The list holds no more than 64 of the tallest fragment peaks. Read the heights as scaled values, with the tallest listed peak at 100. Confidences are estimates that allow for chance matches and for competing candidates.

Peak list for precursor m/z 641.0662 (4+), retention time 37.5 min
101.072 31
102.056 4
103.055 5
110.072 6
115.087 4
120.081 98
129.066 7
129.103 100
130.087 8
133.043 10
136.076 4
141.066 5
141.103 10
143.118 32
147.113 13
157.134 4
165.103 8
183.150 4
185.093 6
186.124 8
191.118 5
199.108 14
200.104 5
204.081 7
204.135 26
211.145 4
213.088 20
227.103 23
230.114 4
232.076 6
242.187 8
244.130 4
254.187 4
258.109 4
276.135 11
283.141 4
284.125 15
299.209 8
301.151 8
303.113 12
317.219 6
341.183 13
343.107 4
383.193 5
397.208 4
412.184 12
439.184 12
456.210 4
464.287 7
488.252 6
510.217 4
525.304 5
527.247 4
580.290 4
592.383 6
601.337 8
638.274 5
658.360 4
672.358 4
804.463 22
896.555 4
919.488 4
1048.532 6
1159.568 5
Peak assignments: {"y1": 147.113, "y2": 204.135, "y3": 317.219, "y4": 464.287, "y5": 592.383, "y7": 804.463, "y8": 919.488, "y9": 1048.532, "b2": 299.209, "b4": 525.304, "y1-18": 129.103, "y1-17": 130.087, "y2-18": 186.124, "y10-17": 1159.568, "y10-17(2+)": 580.290, "b2-18(2+)": 141.103, "a1": 143.118, "internal PDA": 284.125, "internal C(cam)AA": 303.113, "internal PDK": 341.183, "internal PDAQ": 412.184, "internal PEPD": 439.184, "internal DPDK": 456.210, "internal PDKF": 488.252, "internal PEPDA": 510.217, "internal PDKFL": 601.337, "internal PDKFLG": 658.360, "Q immonium": 101.072, "E immonium": 102.056, "F immonium": 120.081, "C(cam) immonium": 133.043}
Candidates, best first:
- (cam)-LKPEPDAQC(cam)AAFQEDPDKFLGK (confidence 25%)
- LK(cam)PEPDAQC(cam)AAFQEDPDKFLGK (confidence 5%)
- LKPE(cam)PDAQC(cam)AAFQEDPDKFLGK (confidence 5%)
Too few site-determining ions to place the modification firmly.
Precursor neutral mass: 2560.236 Da

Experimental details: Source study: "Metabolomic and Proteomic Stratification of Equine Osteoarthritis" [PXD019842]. Sample source (organism): Equus caballus. Experimental condition: material: synovial fluid; extract: native (no depletion). Protein digestion was performed with trypsin. Instrument = Q Exactive.